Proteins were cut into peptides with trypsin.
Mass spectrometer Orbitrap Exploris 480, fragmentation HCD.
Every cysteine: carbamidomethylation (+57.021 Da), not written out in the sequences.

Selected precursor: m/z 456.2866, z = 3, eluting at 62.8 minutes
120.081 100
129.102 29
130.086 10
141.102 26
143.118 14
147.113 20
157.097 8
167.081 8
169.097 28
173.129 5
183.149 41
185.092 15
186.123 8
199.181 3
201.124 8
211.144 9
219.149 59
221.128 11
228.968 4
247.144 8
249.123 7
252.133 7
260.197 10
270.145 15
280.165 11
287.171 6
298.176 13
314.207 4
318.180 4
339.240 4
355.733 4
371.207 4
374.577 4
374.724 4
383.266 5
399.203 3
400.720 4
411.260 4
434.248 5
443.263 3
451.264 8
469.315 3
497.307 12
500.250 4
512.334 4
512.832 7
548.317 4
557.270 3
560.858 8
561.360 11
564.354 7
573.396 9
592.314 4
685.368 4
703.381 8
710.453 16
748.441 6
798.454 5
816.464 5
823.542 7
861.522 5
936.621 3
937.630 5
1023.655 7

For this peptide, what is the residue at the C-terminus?
Lysine [K].

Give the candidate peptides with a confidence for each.
VFPSLIHSLLLK
Confidence in the match: 99%

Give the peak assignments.
imm F (120.08), a2 (219.15), y1-H2O (129.10), y1 (147.11), y6 (710.45), int PSL (298.18), y10²⁺ iso1 (561.36), int PSL-H2O (280.17), y1-NH3 (130.09), y2 (260.20), y5 (573.40), b2 (247.14), int SLIH (451.26), y10²⁺ (560.86), y9 (1023.66), y7 (823.54), int SLI (314.21), y6²⁺ (355.73), int PSLI (411.26), y9²⁺ (512.33), int PSLIH (548.32), y8 (936.62)

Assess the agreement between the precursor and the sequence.
The deviation from the calculated m/z of 456.2867 is -0.3 ppm.

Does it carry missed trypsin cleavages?
Zero missed sites.

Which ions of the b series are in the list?
b2.